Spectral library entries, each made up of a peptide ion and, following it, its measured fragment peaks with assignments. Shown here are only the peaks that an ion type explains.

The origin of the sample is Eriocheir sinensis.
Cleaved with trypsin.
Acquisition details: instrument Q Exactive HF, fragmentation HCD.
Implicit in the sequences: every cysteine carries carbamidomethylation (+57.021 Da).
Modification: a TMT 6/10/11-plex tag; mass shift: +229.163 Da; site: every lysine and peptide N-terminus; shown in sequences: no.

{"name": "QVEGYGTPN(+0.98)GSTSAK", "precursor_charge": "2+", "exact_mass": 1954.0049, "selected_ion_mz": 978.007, "ms2": [[230.170, 46, "tag ion"], [330.234, 13, "a(1)+"], [358.228, 53, "b(1)+"], [376.275, 27, "y(1)+"], [429.302, 10, "a(2)+"], [447.312, 13, "y(2)+"], [457.297, 23, "b(2)+"], [496.266, 5, "y(8)++"], [534.344, 12, "y(3)+"], [558.342, 6, "a(3)+"], [586.340, 40, "b(3)+"], [635.391, 5, "y(4)+"], [643.362, 18, "b(4)+"], [722.423, 7, "y(5)+"], [761.434, 3, "y(6)-H2O+"], [778.431, 18, "a(5)+"], [779.445, 100, "y(6)+"], [806.423, 21, "b(5)+"], [863.446, 22, "b(6)+"], [894.472, 17, "y(7)+"], [936.496, 12, "a(7)+"], [946.482, 5, "b(7)-H2O+"], [964.492, 37, "b(7)+"], [969.005, 20, "prec-H2O++"], [973.515, 5, "y(8)-H2O+"], [991.524, 59, "y(8)+"], [1092.569, 3, "y(9)+"], [1149.596, 13, "y(10)+"], [1158.560, 3, "b(9)-H2O+"], [1176.572, 43, "b(9)+"], [1312.659, 4, "y(11)+"], [1369.680, 14, "y(12)+"], [1480.707, 4, "y(13)-H2O+"], [1498.712, 6, "y(13)+"], [1597.786, 6, "y(14)+"]]}
Certainty: confident